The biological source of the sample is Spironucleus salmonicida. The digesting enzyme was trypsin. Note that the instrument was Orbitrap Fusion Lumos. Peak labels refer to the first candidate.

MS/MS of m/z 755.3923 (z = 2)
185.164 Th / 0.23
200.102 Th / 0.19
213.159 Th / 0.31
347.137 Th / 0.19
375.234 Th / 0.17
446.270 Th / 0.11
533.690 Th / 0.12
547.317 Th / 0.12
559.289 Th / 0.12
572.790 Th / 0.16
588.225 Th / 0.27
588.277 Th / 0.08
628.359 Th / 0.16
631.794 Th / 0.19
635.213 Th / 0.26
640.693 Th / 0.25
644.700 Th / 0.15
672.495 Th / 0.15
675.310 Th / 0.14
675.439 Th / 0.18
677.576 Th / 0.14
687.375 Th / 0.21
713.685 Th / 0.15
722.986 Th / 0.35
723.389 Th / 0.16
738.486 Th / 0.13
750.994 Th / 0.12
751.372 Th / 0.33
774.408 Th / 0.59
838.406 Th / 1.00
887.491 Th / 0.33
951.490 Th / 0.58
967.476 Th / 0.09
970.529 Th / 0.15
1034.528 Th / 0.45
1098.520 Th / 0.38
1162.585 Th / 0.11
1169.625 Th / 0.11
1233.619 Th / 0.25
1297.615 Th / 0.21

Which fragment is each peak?
375.234  y3
446.270  y4
547.317  y5
751.372  y7
838.406  y8
951.490  y9
1098.520  y10
1297.615  y12
213.159  b2
559.289  b5
687.375  y7-CH4SO
774.408  y8-CH4SO
887.491  y9-CH4SO
1034.528  y10-CH4SO
1162.585  y11-CH4SO
1233.619  y12-CH4SO
185.164  a2
723.389  precursor-CH4SO^2+
347.137  internal-AQM(+15.99)

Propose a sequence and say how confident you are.
- IVAQM(+15.99)ISGM(+15.99)TASLR (0.99)

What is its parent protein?
Tubulin alpha chain (SS50377_14721, V6LKH9), residues 230 to 243 (other genes whose proteins hold it: 3).

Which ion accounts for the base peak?
m/z: 838.406 | Ion: y8 | Description: the last 8 residues (SGMTASLR), charge 1+

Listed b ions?
b2 and b5.

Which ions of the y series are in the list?
y3, y4, y5, y7, y8, y9, y10 and y12.